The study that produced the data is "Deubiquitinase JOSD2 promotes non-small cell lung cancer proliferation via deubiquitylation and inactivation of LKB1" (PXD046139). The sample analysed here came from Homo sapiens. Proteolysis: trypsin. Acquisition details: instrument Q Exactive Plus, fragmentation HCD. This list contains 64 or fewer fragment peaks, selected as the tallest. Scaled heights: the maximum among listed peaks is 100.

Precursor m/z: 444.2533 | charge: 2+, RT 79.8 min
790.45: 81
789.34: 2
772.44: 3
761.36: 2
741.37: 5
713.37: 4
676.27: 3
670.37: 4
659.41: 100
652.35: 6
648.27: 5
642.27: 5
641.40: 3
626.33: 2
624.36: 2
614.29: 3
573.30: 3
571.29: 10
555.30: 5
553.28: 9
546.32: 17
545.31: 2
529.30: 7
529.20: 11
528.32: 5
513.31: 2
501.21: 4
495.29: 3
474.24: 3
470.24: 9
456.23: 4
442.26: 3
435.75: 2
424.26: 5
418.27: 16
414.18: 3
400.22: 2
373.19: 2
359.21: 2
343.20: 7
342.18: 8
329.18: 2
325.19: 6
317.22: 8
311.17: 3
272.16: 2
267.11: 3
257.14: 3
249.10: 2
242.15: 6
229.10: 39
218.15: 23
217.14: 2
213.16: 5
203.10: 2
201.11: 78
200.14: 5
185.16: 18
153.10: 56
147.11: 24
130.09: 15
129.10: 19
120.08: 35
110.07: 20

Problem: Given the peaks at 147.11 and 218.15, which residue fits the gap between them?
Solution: The gap comes to 71.04. The residue that fits is alanine (A), residue mass 71.04.

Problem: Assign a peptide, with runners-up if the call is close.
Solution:
1. PMLQTVAK, probability 99%

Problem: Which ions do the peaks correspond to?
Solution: [(659.41, "y6"), (790.45, "y7"), (201.11, "a2"), (229.10, "b2"), (147.11, "y1"), (218.15, "y2"), (129.10, "y1-H2O"), (546.32, "y5"), (418.27, "y4"), (130.09, "y1-NH3"), (571.29, "b5"), (553.28, "b5-H2O"), (470.24, "b4"), (317.22, "y3"), (342.18, "b3"), (529.30, "y5-NH3"), (343.20, "internal-LQT"), (242.15, "internal-LQ"), (652.35, "b6-H2O"), (325.19, "internal-LQT-H2O"), (528.32, "y5-H2O"), (200.14, "y2-H2O"), (641.40, "y6-H2O"), (474.24, "internal-MLQT"), (311.17, "internal-QTV-H2O"), (772.44, "y7-H2O"), (373.19, "internal-MLQ"), (435.75, "precursor-NH3^2"), (400.22, "internal-QTVA"), (272.16, "internal-TVA"), (329.18, "internal-QTV")]